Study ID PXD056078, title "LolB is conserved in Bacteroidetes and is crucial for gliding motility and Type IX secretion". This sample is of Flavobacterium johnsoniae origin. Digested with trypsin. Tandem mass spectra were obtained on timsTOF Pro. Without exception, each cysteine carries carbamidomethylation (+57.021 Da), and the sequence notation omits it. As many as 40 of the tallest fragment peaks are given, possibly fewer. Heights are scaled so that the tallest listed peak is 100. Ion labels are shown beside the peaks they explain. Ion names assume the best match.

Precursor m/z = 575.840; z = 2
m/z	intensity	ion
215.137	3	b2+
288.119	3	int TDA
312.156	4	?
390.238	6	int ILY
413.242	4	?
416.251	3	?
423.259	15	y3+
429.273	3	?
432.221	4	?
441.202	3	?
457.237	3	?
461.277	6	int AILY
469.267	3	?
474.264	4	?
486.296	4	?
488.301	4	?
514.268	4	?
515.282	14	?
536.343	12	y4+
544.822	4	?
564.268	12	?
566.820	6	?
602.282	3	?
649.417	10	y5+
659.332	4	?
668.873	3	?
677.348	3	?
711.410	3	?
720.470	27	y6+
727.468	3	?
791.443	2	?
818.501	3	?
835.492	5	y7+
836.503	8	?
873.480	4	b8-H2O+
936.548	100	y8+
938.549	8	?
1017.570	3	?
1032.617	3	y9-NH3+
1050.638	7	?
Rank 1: TITDAILYLK (confidence 50%); or TITDALLYLK (confidence 50%)
These differ only by I and L, which have the same mass.